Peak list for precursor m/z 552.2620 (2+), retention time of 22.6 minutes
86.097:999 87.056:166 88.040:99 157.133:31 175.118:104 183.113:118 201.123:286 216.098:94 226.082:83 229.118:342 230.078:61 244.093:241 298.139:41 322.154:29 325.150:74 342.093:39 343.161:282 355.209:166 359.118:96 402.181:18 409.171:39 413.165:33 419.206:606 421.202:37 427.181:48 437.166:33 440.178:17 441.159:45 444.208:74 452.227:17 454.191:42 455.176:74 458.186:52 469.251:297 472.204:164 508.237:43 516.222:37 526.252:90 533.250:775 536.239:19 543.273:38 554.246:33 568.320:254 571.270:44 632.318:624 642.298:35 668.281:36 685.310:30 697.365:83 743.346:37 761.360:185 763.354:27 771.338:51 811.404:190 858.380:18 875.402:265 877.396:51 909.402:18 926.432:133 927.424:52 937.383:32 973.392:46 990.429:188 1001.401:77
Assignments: 175.118: y1 +R; 322.154: y2 +M(+15.99); 419.206: y3 +P; 533.250: y4 +N; 632.318: y5 +V; 761.360: y6 +E; 875.402: y7 +N; 990.429: y8 +D; 229.118: b2 +LD; 343.161: b3 +N; 472.204: b4 +E; 571.270: b5 +V; 685.310: b6 +N; 355.209: y3-CH4SO; 402.181: y3-NH3; 469.251: y4-CH4SO; 516.222: y4-NH3; 568.320: y5-CH4SO; 697.365: y6-CH4SO; 743.346: y6-H2O; 811.404: y7-CH4SO; 858.380: y7-NH3; 926.432: y8-CH4SO; 325.150: b3-H2O; 454.191: b4-H2O; 455.176: b4-NH3; 554.246: b5-NH3; 668.281: b6-NH3; 201.123: a2; 444.208: a4; 543.273: a5; 216.098: int(NE-CO); 226.082: int(NE-H2O); 230.078: int(DN); 244.093: int(NE); 359.118: int(DNE); 458.186: int(DNEV); 86.097: immonium L/I; 87.056: immonium N; 88.040: immonium D
Proposed sequence: LDNEVNPM(+15.99)R
Match probability: 0.99
Molecular formula: C44H74N14O17S
Calculated mass: 1102.5077 Da
Intensity explained: 88%
Backbone bonds with an ion: 8 of 8

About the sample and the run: The specimen is from Synechocystis sp. PCC 6803 substr. GT-S. Sample details: treatment: BS3 chemical cross-linking. Proteins were digested with trypsin. The instrument was Q Exactive HF.